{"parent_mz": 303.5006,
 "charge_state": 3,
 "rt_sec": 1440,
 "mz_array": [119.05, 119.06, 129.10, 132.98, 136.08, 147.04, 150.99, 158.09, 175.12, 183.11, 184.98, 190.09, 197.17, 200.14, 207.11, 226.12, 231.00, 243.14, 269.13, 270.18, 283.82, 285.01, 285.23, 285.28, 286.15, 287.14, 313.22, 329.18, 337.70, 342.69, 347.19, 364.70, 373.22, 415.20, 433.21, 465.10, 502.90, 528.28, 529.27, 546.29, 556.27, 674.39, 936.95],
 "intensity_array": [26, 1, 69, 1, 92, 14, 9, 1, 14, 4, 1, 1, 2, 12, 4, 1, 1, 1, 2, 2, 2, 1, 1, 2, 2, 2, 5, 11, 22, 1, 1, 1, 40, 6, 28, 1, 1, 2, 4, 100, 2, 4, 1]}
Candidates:
1. YAKLEER	confident
Chemical formula: C40H65N11O13
Calculated mass: 907.4763 Da
Mass error: +4.0 ppm
Taxon: Homo sapiens
Neutral mass: 907.480 Da
Order taken from the database: none
Peak identities: 175.12 = y1, 433.21 = y3, 546.29 = y4, 674.39 = y5, 337.70 = y5²⁺, 373.22 = y6²⁺, 158.09 = y1-NH3, 286.15 = y2-H2O, 287.14 = y2-NH3, 415.20 = y3-H2O, 528.28 = y4-H2O, 529.27 = y4-NH3, 329.18 = y5-NH3²⁺, 364.70 = y6-NH3²⁺, 207.11 = a2, 200.14 = int AK, 243.14 = int LE, 313.22 = int AKL, 136.08 = Imm-Y

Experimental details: Sample: Homo sapiens. Enzyme: trypsin. Dissociation method: HCD.